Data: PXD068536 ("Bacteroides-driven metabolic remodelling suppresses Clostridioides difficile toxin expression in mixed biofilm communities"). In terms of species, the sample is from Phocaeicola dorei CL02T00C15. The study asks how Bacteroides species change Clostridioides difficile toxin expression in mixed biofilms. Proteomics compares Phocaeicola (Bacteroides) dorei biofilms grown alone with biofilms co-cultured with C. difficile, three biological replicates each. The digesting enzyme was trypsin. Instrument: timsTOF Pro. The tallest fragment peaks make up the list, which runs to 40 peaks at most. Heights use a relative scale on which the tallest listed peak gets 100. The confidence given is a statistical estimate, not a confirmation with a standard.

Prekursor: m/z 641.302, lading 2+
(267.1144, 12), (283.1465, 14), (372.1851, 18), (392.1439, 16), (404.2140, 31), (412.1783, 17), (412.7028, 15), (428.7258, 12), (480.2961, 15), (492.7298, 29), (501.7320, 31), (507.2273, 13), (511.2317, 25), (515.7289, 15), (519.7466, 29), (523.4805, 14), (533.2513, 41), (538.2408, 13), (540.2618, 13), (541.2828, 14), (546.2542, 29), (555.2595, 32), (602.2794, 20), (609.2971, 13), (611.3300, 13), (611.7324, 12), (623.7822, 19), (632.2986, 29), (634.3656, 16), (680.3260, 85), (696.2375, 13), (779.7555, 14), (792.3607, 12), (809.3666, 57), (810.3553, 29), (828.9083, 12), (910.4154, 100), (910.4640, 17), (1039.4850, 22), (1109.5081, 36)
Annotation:
y4 404.2140
y5 533.2513
y6 680.3260
y7 809.3666
y8 910.4154
y9^2 519.7466
y10 1109.5081
y10^2 555.2595
b4 372.1851
b6 602.2794
y9-17^2 511.2317
y10-18^2 546.2542
prec-18^2 632.2986
internal FED 392.1439
First choice: ATAQTEFEDAAK 99%
Modified residues: none | Explained intensity: 57% | Bond coverage: 7 of 11 | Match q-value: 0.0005 | Observed mass: 1280.589 Da | Order not fixed by the main ion series: A1-T2, D9-K12